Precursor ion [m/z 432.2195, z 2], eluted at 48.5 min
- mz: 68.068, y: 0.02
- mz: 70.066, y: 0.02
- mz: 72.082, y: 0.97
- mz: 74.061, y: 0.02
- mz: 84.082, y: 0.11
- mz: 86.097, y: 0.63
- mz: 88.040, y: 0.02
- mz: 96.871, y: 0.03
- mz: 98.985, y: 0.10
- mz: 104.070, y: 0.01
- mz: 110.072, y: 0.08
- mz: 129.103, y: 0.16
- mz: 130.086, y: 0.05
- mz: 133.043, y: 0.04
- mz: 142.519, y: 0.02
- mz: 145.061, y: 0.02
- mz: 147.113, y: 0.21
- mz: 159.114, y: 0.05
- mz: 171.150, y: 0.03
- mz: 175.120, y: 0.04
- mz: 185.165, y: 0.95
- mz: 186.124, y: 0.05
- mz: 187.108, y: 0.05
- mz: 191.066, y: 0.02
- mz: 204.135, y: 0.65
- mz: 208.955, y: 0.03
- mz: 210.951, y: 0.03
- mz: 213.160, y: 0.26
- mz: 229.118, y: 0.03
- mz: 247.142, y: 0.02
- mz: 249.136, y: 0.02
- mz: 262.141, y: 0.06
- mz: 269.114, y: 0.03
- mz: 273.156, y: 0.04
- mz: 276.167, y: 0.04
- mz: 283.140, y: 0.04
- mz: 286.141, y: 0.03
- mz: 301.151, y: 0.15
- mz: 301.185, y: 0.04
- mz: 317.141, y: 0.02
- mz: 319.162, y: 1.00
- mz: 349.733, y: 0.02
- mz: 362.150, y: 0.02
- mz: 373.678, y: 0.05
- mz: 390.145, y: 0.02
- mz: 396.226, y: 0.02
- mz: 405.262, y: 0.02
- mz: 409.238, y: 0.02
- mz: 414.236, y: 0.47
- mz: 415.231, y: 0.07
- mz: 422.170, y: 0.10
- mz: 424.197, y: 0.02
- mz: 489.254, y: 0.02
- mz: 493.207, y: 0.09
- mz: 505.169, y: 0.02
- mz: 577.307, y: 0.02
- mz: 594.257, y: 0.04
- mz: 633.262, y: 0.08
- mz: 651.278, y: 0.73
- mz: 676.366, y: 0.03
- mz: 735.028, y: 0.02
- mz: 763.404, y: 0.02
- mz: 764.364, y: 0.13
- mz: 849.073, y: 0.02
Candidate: VLGTAC[Carbamidomethyl]DK
Match confidence: 99%
Mods: carbamidomethylation on C6
Bonds covered: 7 of 7
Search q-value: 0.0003
Protein: Heat shock protein homolog SSE1 (SSE1, P32589)
Organism: Saccharomyces cerevisiae
Ion assignments:
- mz: 68.068, y: 0.02, ann: ?
- mz: 70.066, y: 0.02, ann: ?
- mz: 72.082, y: 0.97, ann: V immonium
- mz: 74.061, y: 0.02, ann: T immonium
- mz: 84.082, y: 0.11, ann: K-NH3 immonium
- mz: 86.097, y: 0.63, ann: L/I immonium
- mz: 88.040, y: 0.02, ann: D immonium
- mz: 96.871, y: 0.03, ann: ?
- mz: 98.985, y: 0.10, ann: ?
- mz: 104.070, y: 0.01, ann: ?
- mz: 110.072, y: 0.08, ann: ?
- mz: 129.103, y: 0.16, ann: y1-H2O
- mz: 130.086, y: 0.05, ann: y1-NH3
- mz: 133.043, y: 0.04, ann: C(cam) immonium
- mz: 142.519, y: 0.02, ann: ?
- mz: 145.061, y: 0.02, ann: ?
- mz: 147.113, y: 0.21, ann: y1
- mz: 159.114, y: 0.05, ann: ?
- mz: 171.150, y: 0.03, ann: ?
- mz: 175.120, y: 0.04, ann: ?
- mz: 185.165, y: 0.95, ann: a2
- mz: 186.124, y: 0.05, ann: ?
- mz: 187.108, y: 0.05, ann: ?
- mz: 191.066, y: 0.02, ann: ?
- mz: 204.135, y: 0.65, ann: ?
- mz: 208.955, y: 0.03, ann: ?
- mz: 210.951, y: 0.03, ann: ?
- mz: 213.160, y: 0.26, ann: b2
- mz: 229.118, y: 0.03, ann: ?
- mz: 247.142, y: 0.02, ann: ?
- mz: 249.136, y: 0.02, ann: ?
- mz: 262.141, y: 0.06, ann: y2
- mz: 269.114, y: 0.03, ann: ?
- mz: 273.156, y: 0.04, ann: ?
- mz: 276.167, y: 0.04, ann: ?
- mz: 283.140, y: 0.04, ann: ?
- mz: 286.141, y: 0.03, ann: ?
- mz: 301.151, y: 0.15, ann: ?
- mz: 301.185, y: 0.04, ann: ?
- mz: 317.141, y: 0.02, ann: y6-H2O 2+
- mz: 319.162, y: 1.00, ann: ?
- mz: 349.733, y: 0.02, ann: ?
- mz: 362.150, y: 0.02, ann: ?
- mz: 373.678, y: 0.05, ann: y7-H2O 2+
- mz: 390.145, y: 0.02, ann: internal-GTAC[Carbamidomethyl]
- mz: 396.226, y: 0.02, ann: ?
- mz: 405.262, y: 0.02, ann: ?
- mz: 409.238, y: 0.02, ann: ?
- mz: 414.236, y: 0.47, ann: ?
- mz: 415.231, y: 0.07, ann: ?
- mz: 422.170, y: 0.10, ann: y3
- mz: 424.197, y: 0.02, ann: ?
- mz: 489.254, y: 0.02, ann: ?
- mz: 493.207, y: 0.09, ann: y4
- mz: 505.169, y: 0.02, ann: ?
- mz: 577.307, y: 0.02, ann: ?
- mz: 594.257, y: 0.04, ann: y5
- mz: 633.262, y: 0.08, ann: y6-H2O
- mz: 651.278, y: 0.73, ann: y6
- mz: 676.366, y: 0.03, ann: ?
- mz: 735.028, y: 0.02, ann: ?
- mz: 763.404, y: 0.02, ann: ?
- mz: 764.364, y: 0.13, ann: y7
- mz: 849.073, y: 0.02, ann: ?

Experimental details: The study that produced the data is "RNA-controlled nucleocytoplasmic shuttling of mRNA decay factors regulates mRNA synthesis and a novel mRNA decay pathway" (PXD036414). organism=Saccharomyces cerevisiae. Recorded for this sample: treatment: anti-FLAG pull-down (bait Xrn1-FLAG); extract: SDS-PAGE in-gel tryptic digest. Digest: trypsin. Instrument: Q Exactive; fragmentation: HCD.